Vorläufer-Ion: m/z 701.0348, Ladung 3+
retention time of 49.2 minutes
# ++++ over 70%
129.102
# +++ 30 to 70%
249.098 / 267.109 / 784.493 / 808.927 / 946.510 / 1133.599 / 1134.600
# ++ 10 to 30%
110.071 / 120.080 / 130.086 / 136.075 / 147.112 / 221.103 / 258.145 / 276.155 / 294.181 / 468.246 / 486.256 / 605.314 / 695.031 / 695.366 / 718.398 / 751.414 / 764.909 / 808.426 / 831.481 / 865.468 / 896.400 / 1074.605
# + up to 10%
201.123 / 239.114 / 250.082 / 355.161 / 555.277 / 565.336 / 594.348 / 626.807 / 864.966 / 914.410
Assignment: EDKISPEDLKDIISEIEK
Reliability: 99%
Could also be: none
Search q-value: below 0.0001; Neutral mass: 2100.083 Da; Residues the ladder does not order: E1-K3, P6-D8, S14-I16
Peaks accounted for: [(129.102, "y1-H2O"), (130.086, "y1-NH3"), (147.112, "y1"), (201.123, "internal-IS"), (258.145, "y2-H2O"), (276.155, "y2"), (355.161, "b3-H2O"), (468.246, "b4-H2O"), (486.256, "b4"), (555.277, "b5-H2O"), (594.348, "y10^2"), (605.314, "y5"), (626.807, "b11-H2O^2"), (695.031, "p-H2O^3"), (695.366, "p-NH3^3"), (718.398, "y6"), (764.909, "y13^2"), (808.426, "y14^2"), (808.927, "y14^2 isotope"), (831.481, "y7"), (864.966, "y15^2"), (865.468, "y15^2 isotope"), (896.400, "b8-H2O"), (914.410, "b8"), (946.510, "y8"), (1074.605, "y9")]

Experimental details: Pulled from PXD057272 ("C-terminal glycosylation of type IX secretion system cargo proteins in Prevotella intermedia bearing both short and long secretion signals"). Material from Prevotella intermedia ATCC 25611 = DSM 20706 was analysed. The sample: strain: ATCC 25611; medium: brain-heart infusion and tryptic soy broth with hemin, vitamin K and cysteine; time: 24 h growth. Cleaved with trypsin. Analysis was carried out on Orbitrap Fusion Lumos.